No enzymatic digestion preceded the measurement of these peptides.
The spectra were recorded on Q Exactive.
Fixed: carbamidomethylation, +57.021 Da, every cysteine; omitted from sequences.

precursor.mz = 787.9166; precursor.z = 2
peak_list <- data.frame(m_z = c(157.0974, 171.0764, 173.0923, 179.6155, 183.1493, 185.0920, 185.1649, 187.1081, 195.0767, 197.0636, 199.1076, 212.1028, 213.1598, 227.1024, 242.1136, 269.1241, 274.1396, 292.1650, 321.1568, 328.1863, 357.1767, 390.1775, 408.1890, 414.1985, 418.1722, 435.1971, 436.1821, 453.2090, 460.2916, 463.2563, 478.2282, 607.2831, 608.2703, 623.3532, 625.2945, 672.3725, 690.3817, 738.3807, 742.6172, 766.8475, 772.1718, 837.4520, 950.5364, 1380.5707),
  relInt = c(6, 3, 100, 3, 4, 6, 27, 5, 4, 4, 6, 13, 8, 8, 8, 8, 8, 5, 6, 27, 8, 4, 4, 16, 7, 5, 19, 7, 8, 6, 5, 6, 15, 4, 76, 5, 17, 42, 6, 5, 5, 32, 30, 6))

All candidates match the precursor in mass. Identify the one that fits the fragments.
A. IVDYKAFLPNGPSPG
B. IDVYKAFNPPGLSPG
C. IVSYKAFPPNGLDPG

A, sequence IVDYKAFLPNGPSPG. Looking at matched b and y ions, we get 10 for A, 5 for B and 3 for C.

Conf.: 0.99
Annotation: y2 (173.0923); y7 (625.2945); y8 (738.3807); b7 (837.4520); b8 (950.5364); b3 (328.1863); a2 (185.1649); b6 (690.3817); y5 (414.1985); y7-NH3 (608.2703); int(PN) (212.1028); int(KAFL) (460.2916); b2 (213.1598); y4 (357.1767); int(PNG) (269.1241); y3-H2O (242.1136); int(PNGPS) (453.2090); int(PS-CO) (157.0974); int(PS) (185.0920); y7-H2O (607.2831); b6-H2O (672.3725); int(DYKA) (478.2282); int(YK) (292.1650)